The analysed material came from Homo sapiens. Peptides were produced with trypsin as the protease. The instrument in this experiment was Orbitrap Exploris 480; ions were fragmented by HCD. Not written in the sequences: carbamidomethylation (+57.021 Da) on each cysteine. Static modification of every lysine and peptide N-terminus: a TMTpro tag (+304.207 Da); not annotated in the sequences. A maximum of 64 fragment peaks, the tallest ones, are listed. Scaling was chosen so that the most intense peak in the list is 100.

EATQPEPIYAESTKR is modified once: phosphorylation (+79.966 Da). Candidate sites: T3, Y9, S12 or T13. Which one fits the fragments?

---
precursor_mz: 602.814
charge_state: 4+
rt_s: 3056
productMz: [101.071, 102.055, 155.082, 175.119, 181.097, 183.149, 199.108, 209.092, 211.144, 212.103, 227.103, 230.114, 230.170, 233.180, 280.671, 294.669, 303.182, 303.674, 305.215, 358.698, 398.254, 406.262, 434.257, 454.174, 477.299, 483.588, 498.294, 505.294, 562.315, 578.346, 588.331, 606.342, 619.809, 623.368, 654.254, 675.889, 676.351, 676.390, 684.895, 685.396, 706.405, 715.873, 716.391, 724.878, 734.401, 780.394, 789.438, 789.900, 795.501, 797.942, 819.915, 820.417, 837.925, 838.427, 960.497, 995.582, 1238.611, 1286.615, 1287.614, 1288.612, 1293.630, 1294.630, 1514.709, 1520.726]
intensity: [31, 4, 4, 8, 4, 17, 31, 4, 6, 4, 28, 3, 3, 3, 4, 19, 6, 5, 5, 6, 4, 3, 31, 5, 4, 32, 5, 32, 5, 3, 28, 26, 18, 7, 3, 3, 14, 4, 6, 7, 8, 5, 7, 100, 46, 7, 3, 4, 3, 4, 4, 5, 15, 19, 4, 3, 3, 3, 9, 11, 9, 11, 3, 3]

The fragment evidence, y4++ at 398.254, y6++ at 498.294 and y4 at 795.501, agrees with Y9 but not with S12. Take y4++ at 398.254, y6++ at 498.294 and y4 at 795.501: this evidence fits Y9 and not T13. Ion evidence (y9+++ at 483.588, y9++ at 724.878 and b4 at 734.401) fits Y9, not T3. Site assignment: Y9 (EATQPEPIY[Phospho]AESTKR).

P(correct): 99%
Assignments: y9++ = 724.878, b4 = 734.401, y9+++ = 483.588, b2 = 505.294, internal PE-CO = 199.108, immonium Q = 101.071, b1 = 434.257, internal PE = 227.103, b3-H2O = 588.331, b3 = 606.342, y11++ 13C = 838.427, y7++ = 619.809, internal PI-CO = 183.149, y11++ = 837.925, y8++ = 676.351, a4 = 706.405, y1 = 175.119, y10-H2O++ = 780.394, b4-H2O = 716.391, internal PI = 211.144, y6++ = 498.294, y9-H2O++ = 715.873, internal PIY[Phospho] = 454.174, intact tag = 305.215, internal PE-H2O = 209.092, a2 = 477.299, b6 = 960.497, internal TQ-H2O = 212.103, y4++ = 398.254, immonium E = 102.055, y7 = 1238.611, y4 = 795.501, a3 = 578.346, internal TQ = 230.114, internal PIY[Phospho]AE = 654.254, a1 = 406.262, y6 = 995.582